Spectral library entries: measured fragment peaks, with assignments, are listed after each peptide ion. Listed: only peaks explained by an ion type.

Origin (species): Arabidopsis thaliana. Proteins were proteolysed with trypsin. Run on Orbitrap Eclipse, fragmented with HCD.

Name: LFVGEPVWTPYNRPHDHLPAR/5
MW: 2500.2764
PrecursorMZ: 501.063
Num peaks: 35
110.07 3 immonium H
120.08 34 immonium F
136.08 6 immonium Y
157.10 5 internal VG
159.08 6 internal GE-CO
159.09 29 immonium W
169.13 20 internal PV-CO
175.12 13 y1
187.07 5 internal GE
197.13 12 internal PV
219.15 4 internal FV-CO
227.10 7 internal EP
233.16 22 a2
247.14 5 internal FV
260.14 7 internal WT-CO
261.16 19 b2
284.12 5 internal GEP
286.14 4 internal VGE
288.13 9 internal WT
297.18 5 y5 2+
343.21 25 y3
456.29 10 y4
491.59 55 y12 3+
525.27 15 y13 3+
525.61 19 y13 3+ M+1
546.29 19 b5
593.35 28 y5
606.82 10 y10 2+
643.34 6 b6
688.35 14 y11 2+
688.85 16 y11 2+ M+1
727.87 5 y12-H2O 2+
736.88 100 y12 2+
765.38 6 internal PYNRPH
787.40 21 y13 2+
ID confidence: 99%

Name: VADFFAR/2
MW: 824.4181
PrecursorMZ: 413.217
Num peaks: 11
72.08 100 immonium V
120.08 13 immonium F
143.12 43 a2
171.11 19 b2
175.12 21 y1
229.13 9 y2-NH3
263.10 7 internal DF
393.23 12 y3
540.29 40 y4
655.32 51 y5
726.36 51 y6
ID confidence: 99%

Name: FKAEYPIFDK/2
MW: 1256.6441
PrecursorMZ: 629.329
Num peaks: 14
120.08 57 immonium F
129.10 100 y1-H2O
130.09 8 y1-NH3
136.08 4 immonium Y
147.11 9 y1
262.14 10 y2
276.17 14 b2
347.21 8 b3
409.21 20 y3
555.80 14 y9 2+
619.34 34 y5
782.40 13 y6
911.44 11 y7
982.49 48 y8
ID confidence: 99%

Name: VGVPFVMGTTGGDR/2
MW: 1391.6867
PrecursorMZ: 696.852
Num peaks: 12
120.08 12 immonium F
157.10 17 b2
175.12 27 y1
217.13 40 internal PF-CO
245.13 81 internal PF
344.19 44 internal VPF
569.27 34 y11 2+
663.31 68 y7
794.35 100 y8
893.41 50 y9
1040.49 47 y10
1137.53 56 y11
ID confidence: 99%